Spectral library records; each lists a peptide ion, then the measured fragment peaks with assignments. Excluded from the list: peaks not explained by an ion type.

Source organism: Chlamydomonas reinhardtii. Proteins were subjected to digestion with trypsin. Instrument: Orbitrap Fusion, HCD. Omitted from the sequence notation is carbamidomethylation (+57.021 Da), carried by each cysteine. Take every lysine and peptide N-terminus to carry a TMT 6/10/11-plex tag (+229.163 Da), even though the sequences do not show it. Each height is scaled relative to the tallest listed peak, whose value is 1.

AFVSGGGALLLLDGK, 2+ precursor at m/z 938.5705
230.1705 -> I=0.392 cleaved tag
273.2135 -> I=0.113 a(1)
301.2072 -> I=0.321 b(1)
376.2764 -> I=0.140 y(1)
420.2821 -> I=0.082 a(2)
433.2974 -> I=1.000 y(2)
448.2755 -> I=0.408 b(2)
519.3497 -> I=0.102 a(3)
547.3450 -> I=0.394 b(3)
548.3279 -> I=0.239 y(3)
634.3782 -> I=0.234 b(4)
661.4088 -> I=0.257 y(4)
691.3950 -> I=0.095 b(5)
748.4182 -> I=0.080 b(6)
774.4935 -> I=0.257 y(5)
805.4429 -> I=0.110 b(7)
848.4779 -> I=0.051 a(8)
876.4805 -> I=0.282 b(8)
887.5799 -> I=0.180 y(6)
929.5650 -> I=0.232 p-H2O 2+
961.5651 -> I=0.030 a(9)
989.5630 -> I=0.359 b(9)
1000.6563 -> I=0.117 y(7)
1071.7021 -> I=0.058 y(8)
1102.6451 -> I=0.352 b(10)
1128.7152 -> I=0.076 y(9)
1185.7440 -> I=0.093 y(10)
1215.7288 -> I=0.263 b(11)
1242.7632 -> I=0.200 y(11)
1328.8127 -> I=0.123 b(12)
1329.7970 -> I=0.451 y(12)
1428.8732 -> I=0.147 y(13)
1443.8427 -> I=0.387 b(13)
1575.9308 -> I=0.068 y(14)
How sure: near certain, 99%

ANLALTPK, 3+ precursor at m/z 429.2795
187.1442 -> I=0.019 LT-CO internal
215.1387 -> I=0.035 LT internal
230.1704 -> I=0.130 cleaved tag
237.1680 -> I=0.290 y(2) 2+
273.2127 -> I=0.014 a(1)
287.6926 -> I=0.017 y(3) 2+
301.2079 -> I=0.046 b(1)
335.2293 -> I=0.012 y(4)-H2O 2+
376.2758 -> I=0.355 y(1)
387.2538 -> I=0.022 a(2)
415.2501 -> I=0.363 b(2)
423.2771 -> I=0.026 p-H2O 3+
473.3288 -> I=1.000 y(2)
528.3350 -> I=0.638 b(3)
556.3628 -> I=0.021 y(3)-H2O
571.3771 -> I=0.078 a(4)
574.3773 -> I=0.106 y(3)
599.3721 -> I=0.853 b(4)
669.4505 -> I=0.040 y(4)-H2O
684.4612 -> I=0.045 a(5)
687.4619 -> I=0.052 y(4)
712.4566 -> I=0.290 b(5)
813.5037 -> I=0.030 b(6)
How sure: near certain, 99%